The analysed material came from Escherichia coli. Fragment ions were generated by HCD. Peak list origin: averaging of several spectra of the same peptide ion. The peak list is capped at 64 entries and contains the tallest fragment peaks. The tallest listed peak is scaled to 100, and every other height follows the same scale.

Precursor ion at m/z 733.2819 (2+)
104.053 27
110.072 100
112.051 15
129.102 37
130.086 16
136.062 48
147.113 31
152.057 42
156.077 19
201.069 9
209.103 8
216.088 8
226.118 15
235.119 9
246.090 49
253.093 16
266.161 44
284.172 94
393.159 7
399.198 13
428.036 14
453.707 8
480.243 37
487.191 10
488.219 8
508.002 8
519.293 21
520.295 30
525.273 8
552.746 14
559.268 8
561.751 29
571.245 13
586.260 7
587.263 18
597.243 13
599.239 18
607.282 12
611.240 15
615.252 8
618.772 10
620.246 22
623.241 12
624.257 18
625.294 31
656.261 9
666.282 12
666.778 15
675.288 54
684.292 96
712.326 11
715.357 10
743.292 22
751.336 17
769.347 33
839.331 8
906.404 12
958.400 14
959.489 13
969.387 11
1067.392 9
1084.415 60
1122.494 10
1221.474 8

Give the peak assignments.
147.113	y1
284.172	y2
399.198	y3
625.294	y5
712.326	y6
769.347	y7
246.090	b2
393.159	b3
129.102	y1-H2O
130.086	y1-NH3
266.161	y2-H2O
607.282	y5-H2O
751.336	y7-H2O
684.292	parent-H3PO4++
104.053	immonium M
110.072	immonium H

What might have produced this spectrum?
MNFSH(ph)GSPEDHK
Confidence in the match: 99%

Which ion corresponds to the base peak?
mz=110.072; ion=immonium H; description=the immonium ion of histidine

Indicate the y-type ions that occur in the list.
y1, y2, y3, y5, y6 and y7.

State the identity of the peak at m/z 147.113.
m/z 147.113 is identified as y1, representing the last residue (K), charge 1+.

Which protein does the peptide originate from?
Pyruvate kinase II (pykA, P21599), residues 37 to 48.